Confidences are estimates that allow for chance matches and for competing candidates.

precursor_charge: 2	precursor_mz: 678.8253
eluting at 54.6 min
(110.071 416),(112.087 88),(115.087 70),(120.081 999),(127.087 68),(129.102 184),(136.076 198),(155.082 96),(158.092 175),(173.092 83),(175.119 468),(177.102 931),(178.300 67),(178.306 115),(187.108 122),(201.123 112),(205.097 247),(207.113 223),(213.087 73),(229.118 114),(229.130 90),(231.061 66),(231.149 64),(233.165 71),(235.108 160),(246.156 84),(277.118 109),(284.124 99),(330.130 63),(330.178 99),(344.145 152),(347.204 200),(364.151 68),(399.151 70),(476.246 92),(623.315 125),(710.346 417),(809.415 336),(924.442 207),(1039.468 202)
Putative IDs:
  GFLDDVSFETAR (confident, 99%)
Calculated monoisotopic mass: 1355.6357 Da; Mass error: +0.2 ppm; Explained intensity: 80%; Backbone bonds with an ion: 10 of 11; Taxon: Scylla paramamosain; Observed mass: 1355.636 Da; Order not fixed by the main ion series: G1-F2
Assigned peaks:
imm(F) 120.08
a(2) 177.10
y(1) 175.12
y(6) 710.35
y(7) 809.42
b(2) 205.10
internal-SF-CO 207.11
y(8) 924.44
y(9) 1039.47
y(3) 347.20
y(1)-NH3 158.09
internal-SF 235.11
internal-LDD 344.15
y(5) 623.32
internal-VS 187.11
internal-LD 229.12
internal-LD-CO 201.12
internal-FE 277.12
y(3)-NH3 330.18
internal-TA-H2O 155.08
y(4) 476.25
y(2)-NH3 229.13
imm(R-NH3) 112.09
y(2) 246.16
internal-TA 173.09
internal-SFE 364.15
internal-DD 231.06
internal-DDV 330.13

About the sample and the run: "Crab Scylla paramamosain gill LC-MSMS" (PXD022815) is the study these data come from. The biological source of the sample is Scylla paramamosain. Protease for the digest: trypsin. Data were collected with HCD fragmentation on Orbitrap Fusion Lumos.